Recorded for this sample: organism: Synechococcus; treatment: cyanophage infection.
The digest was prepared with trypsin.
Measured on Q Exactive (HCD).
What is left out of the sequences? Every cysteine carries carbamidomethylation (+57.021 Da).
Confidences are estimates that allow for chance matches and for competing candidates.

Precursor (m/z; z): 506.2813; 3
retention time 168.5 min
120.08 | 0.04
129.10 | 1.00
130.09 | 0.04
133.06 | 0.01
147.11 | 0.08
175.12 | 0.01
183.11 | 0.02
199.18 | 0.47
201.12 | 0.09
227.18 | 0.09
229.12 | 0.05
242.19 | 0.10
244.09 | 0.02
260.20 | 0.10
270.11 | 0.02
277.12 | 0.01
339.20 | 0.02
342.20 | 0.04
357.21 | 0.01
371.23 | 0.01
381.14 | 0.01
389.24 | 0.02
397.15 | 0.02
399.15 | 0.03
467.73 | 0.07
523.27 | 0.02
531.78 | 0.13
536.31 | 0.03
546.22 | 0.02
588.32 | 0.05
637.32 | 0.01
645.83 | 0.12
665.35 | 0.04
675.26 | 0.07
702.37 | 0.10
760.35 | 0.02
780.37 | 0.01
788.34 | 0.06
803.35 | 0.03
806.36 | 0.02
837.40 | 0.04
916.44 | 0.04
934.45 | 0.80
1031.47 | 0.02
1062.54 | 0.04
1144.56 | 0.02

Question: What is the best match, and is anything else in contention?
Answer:
- LLDLKPGDEFEIK (almost certain, 99%)

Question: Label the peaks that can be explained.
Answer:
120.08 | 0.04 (Imm-F)
129.10 | 1.00 (y1-18)
130.09 | 0.04 (y1-17)
133.06 | 0.01 (?)
147.11 | 0.08 (y1)
175.12 | 0.01 (?)
183.11 | 0.02 (?)
199.18 | 0.47 (a2)
201.12 | 0.09 (int(LD-28))
227.18 | 0.09 (b2)
229.12 | 0.05 (int(LD))
242.19 | 0.10 (y2-18)
244.09 | 0.02 (?)
260.20 | 0.10 (y2)
270.11 | 0.02 (int(PGD))
277.12 | 0.01 (int(EF))
339.20 | 0.02 (?)
342.20 | 0.04 (b3)
357.21 | 0.01 (int(DLK))
371.23 | 0.01 (y3-18)
381.14 | 0.01 (?)
389.24 | 0.02 (y3)
397.15 | 0.02 (?)
399.15 | 0.03 (int(PGDE))
467.73 | 0.07 (y8(2+))
523.27 | 0.02 (y9-17(2+))
531.78 | 0.13 (y9(2+))
536.31 | 0.03 (y4)
546.22 | 0.02 (int(PGDEF))
588.32 | 0.05 (y10(2+))
637.32 | 0.01 (y11-17(2+))
645.83 | 0.12 (y11(2+))
665.35 | 0.04 (y5)
675.26 | 0.07 (int(PGDEFE))
702.37 | 0.10 (y12(2+))
760.35 | 0.02 (?)
780.37 | 0.01 (y6)
788.34 | 0.06 (?)
803.35 | 0.03 (?)
806.36 | 0.02 (?)
837.40 | 0.04 (y7)
916.44 | 0.04 (y8-18)
934.45 | 0.80 (y8)
1031.47 | 0.02 (?)
1062.54 | 0.04 (y9)
1144.56 | 0.02 (?)

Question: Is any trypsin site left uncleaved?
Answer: None present.